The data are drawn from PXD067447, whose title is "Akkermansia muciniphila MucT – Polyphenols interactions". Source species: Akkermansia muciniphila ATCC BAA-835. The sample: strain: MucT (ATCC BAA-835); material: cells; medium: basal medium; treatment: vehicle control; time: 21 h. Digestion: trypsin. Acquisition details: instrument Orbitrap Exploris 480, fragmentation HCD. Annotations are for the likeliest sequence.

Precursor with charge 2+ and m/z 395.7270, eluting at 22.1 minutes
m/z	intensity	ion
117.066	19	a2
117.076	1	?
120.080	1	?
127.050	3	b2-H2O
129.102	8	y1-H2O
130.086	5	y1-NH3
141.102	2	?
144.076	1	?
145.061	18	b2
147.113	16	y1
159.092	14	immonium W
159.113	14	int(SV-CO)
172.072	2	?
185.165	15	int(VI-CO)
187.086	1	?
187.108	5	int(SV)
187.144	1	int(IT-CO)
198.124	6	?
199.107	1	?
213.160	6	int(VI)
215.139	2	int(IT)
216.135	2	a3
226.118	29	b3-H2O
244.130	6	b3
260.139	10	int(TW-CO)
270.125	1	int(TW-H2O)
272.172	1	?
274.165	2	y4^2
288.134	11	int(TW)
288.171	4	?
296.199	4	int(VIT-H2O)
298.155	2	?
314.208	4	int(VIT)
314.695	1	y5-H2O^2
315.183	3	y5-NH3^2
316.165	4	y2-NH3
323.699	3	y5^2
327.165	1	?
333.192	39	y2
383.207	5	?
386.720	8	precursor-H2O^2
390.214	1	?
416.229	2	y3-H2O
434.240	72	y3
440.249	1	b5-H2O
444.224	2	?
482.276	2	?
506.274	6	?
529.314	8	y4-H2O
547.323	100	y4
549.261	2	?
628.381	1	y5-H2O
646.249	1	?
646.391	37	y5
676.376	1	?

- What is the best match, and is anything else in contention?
  GSVITWK
Conf.: 0.99

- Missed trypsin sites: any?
  None.

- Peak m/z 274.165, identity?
  Ion y4^2 is the peak at m/z 274.165: the last 4 residues (ITWK), charge 2+.

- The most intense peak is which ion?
  Identity of m/z 547.323: y4 - the last 4 residues (ITWK), charge 1+.